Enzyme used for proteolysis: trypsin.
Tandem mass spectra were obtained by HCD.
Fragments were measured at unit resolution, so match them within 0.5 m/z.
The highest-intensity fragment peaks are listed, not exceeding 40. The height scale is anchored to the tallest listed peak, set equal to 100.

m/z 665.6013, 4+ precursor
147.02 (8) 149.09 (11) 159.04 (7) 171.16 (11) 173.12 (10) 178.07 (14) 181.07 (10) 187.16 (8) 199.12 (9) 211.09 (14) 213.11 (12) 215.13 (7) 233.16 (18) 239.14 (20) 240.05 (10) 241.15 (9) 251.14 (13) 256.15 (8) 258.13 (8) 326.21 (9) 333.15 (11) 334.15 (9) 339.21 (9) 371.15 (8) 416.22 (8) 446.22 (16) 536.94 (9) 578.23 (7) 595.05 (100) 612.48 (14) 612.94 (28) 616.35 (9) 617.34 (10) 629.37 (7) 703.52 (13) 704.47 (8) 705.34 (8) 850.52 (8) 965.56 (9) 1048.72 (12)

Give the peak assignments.
147.02 [y(1)]; 333.15 [y(2)]; 446.22 [y(3)]; 616.35 [y(5)]; 703.52 [y(6)]; 850.52 [y(7)]; 965.56 [y(8)]; 178.07 [b(3)^2+]; 239.14 [b(2)-H2O]; 578.23 [b(5)-NH3]; 326.21 [a(3)]

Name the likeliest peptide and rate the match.
QKPQITEEQLETVVADFSGLLE(+57.02)K
Assignment confidence: fairly confident
Other candidates: -

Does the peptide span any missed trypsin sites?
No missed cleavages.

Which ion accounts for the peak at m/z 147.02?
It is y(1) at m/z 147.02: the last residue (K), charge 1+.

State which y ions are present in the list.
y1, y2, y3, y5, y6, y7 and y8.